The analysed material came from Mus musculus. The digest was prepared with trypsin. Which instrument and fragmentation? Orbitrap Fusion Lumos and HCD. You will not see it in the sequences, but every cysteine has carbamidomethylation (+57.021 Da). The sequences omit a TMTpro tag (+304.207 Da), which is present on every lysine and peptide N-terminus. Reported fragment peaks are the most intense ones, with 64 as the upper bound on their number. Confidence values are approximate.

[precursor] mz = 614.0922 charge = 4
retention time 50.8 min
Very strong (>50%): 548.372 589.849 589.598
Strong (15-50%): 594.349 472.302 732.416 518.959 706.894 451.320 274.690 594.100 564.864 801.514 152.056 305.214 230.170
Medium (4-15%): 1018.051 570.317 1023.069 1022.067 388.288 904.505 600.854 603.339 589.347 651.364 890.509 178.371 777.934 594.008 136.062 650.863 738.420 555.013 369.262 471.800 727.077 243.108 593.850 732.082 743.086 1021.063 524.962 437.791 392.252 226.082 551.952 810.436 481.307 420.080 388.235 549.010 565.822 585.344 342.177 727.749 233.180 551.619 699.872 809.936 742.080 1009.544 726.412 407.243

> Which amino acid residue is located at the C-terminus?
Lysine [K].

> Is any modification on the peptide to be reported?
Yes, record phosphorylation on S3.

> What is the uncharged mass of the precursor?
2452.340 Da. Working: subtract the proton mass 1.00728 from the m/z, then multiply by 4.

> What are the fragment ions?
548.37 [y2+]; 589.85 [precursor-H3PO4++++ isotope]; 589.60 [precursor-H3PO4++++]; 472.30 [b3-H3PO4++]; 706.89 [y10++]; 451.32 [y1+]; 274.69 [y2++]; 801.51 [y5+]; 305.21 [intact tag]; 904.51 [b11-H3PO4++]; 600.85 [y8++]; 777.93 [b8-H3PO4++]; 369.26 [b1++]; 437.79 [b2++]; 551.95 [b8+++ isotope]; 810.44 [y12-H3PO4++ isotope]; 551.62 [b8+++]; 809.94 [y12-H3PO4++]

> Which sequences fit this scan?
#1 KHS(+79.97)PDRQDGPVPK (99%)